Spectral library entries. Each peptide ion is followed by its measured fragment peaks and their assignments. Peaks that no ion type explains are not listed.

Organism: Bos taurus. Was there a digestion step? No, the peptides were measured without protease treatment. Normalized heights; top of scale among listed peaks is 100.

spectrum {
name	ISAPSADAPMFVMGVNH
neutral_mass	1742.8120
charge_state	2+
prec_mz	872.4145
# m/z	Intensity	annotation
156.076	4	y1
183.112	5	b2-18
185.091	3	internal-PS
238.117	2	internal-SAP-18
254.149	3	b3-18
256.128	3	internal-SAP
270.119	3	y2
371.155	9	internal-PSAD
426.209	5	y4
442.191	10	internal-PSADA
557.248	8	y5
642.307	2	b7
656.316	3	y6
695.335	2	b8-18
803.387	4	y7
934.424	2	y8
1014.459	4	y9-17
1031.476	52	y9
1102.512	19	y10
1217.539	19	y11
1288.574	10	y12
1375.608	10	y13
1454.650	8	y14-18
1472.657	100	y14
1543.691	25	y15
1630.726	2	y16
}
Confidence: confident

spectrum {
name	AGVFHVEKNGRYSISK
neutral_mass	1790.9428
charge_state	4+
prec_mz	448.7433
# m/z	Intensity	annotation
110.071	5	imm(H)
120.080	7	imm(F)
129.065	3	b2
129.102	15	y1-18
130.086	4	y1-17
147.112	6	y1
234.144	7	y2
285.133	8	internal-FH
384.201	4	internal-VFH
441.223	3	internal-GVFH
924.487	5	y8
1052.579	8	y9
1163.607	5	y10-18
1181.618	18	y10
1262.681	6	y11-18
1280.687	35	y11
1399.737	5	y12-18
1400.722	5	y12-17
1417.749	73	y12
1546.806	8	y13-18
1564.815	69	y13
1663.885	16	y14
1702.890	6	y15-18
1720.905	100	y15
}
Confidence: confident